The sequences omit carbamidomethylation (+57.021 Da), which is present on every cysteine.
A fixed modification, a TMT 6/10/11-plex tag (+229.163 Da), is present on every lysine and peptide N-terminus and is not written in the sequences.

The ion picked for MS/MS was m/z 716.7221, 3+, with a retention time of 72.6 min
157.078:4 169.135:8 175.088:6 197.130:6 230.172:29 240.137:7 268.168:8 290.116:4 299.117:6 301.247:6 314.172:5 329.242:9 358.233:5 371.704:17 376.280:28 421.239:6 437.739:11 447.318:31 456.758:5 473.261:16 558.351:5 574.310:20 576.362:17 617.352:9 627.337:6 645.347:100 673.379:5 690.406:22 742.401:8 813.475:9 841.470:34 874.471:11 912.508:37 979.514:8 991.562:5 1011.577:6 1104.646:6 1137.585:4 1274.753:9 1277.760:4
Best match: QDTAPVAVSASW[+15.9949]NEAK, probability 75%
Precursor neutral mass: 2147.144 Da
Fragment assignments:
376.28,y1
447.32,y2
576.36,y3
690.41,y4
979.51,y6
1137.59,y8
358.23,b1
473.26,b2
574.31,b3
645.35,b4
742.40,b5
841.47,b6
912.51,b7
1011.58,b8
558.35,y3-H2O
673.38,y4-NH3
874.47,y5-H2O
437.74,y5-H2O++
627.34,b4-H2O
617.35,a4
813.48,a6
169.14,int PV-CO
197.13,int PV
268.17,int APV
290.12,int SW[+15.9949]
230.17,cleaved tag

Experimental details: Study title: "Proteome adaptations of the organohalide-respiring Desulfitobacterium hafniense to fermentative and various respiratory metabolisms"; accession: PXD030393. The biological source of the sample is Desulfitobacterium hafniense DCB-2. Sample conditions: strain: DCB-2; material: cells; extract: OFF-Gel peptide fraction; fraction: 02. Proteolytic enzyme: trypsin. Instrument and fragmentation method: Orbitrap Fusion Lumos, HCD.